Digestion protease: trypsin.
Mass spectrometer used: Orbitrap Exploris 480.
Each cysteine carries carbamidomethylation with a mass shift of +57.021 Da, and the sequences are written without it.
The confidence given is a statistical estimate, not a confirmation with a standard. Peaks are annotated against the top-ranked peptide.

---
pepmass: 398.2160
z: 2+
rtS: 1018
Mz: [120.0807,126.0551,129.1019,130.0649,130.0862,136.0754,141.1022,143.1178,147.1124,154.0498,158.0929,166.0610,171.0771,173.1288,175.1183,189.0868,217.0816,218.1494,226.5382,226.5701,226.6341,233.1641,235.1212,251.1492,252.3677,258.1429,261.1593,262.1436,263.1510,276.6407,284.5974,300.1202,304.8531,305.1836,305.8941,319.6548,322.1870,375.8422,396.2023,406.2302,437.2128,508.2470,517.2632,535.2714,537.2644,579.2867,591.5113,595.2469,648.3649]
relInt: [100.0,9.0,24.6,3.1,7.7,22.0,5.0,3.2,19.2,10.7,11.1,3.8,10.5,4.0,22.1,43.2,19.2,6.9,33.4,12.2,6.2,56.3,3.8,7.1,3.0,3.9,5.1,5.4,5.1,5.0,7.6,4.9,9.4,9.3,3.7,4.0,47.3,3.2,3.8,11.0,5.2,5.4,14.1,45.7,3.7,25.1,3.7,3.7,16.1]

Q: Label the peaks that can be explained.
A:
m/z 147.1124: y1 +K
m/z 218.1494: y2 +A
m/z 305.1836: y3 +S
m/z 406.2302: y4 +T
m/z 535.2714: y5 +E
m/z 261.1593: b2 +FL
m/z 129.1019: y1-H2O
m/z 130.0862: y1-NH3
m/z 517.2632: y5-H2O
m/z 233.1641: a2
m/z 171.0771: int TS-H2O
m/z 189.0868: int TS
m/z 120.0807: immonium F

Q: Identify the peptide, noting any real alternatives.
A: FLETSAK
How sure: 0.85
Close rivals: FIETSAK (0.15)

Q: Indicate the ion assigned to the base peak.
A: The ion immonium F accounts for m/z 120.0807: the immonium ion of phenylalanine.

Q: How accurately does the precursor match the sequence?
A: The calculated m/z comes out at 398.2160, for an error of 0.0 ppm.

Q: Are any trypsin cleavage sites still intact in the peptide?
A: Zero.